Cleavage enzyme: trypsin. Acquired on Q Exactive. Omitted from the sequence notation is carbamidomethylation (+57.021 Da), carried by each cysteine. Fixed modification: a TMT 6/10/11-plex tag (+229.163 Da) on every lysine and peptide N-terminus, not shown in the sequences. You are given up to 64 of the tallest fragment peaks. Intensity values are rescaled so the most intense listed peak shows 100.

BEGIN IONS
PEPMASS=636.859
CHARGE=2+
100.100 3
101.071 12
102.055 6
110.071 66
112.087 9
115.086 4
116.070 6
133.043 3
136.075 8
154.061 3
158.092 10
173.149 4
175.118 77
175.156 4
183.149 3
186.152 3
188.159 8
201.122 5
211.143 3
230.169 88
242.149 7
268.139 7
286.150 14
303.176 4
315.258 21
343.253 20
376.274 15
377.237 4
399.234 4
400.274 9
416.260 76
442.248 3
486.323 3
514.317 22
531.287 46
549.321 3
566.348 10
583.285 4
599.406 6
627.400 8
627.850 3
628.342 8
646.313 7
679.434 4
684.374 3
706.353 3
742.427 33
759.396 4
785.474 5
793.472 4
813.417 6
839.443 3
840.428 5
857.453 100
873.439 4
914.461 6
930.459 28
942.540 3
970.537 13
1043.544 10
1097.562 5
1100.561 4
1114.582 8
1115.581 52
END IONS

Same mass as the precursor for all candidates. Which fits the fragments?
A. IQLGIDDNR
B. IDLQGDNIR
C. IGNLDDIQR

Candidate C, IGNLDDIQR. The b and y ion matches total 3 for A, 3 for B and 15 for C.

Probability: 99%
What each peak is: 857.45: b6 | 230.17: tag ion | 175.12: y1 | 416.26: y3 | 531.29: y4 | 742.43: b5 | 930.46: y8 | 514.32: b3 | 315.26: a1 | 343.25: b1 | 286.15: y2-NH3 | 970.54: b7 | 101.07: imm(Q) | 158.09: y1-NH3 | 400.27: b2 | 112.09: imm(R-NH3) | 628.34: precursor-NH3++ | 627.40: b4 | 646.31: y5 | 242.15: int(IQ) | 599.41: a4 | 840.43: b6-NH3 | 303.18: y2 | 873.44: y7 | 399.23: y3-NH3 | 759.40: y6 | 486.32: a3 | 839.44: b6-H2O | 627.85: precursor-H2O++ | 942.54: a7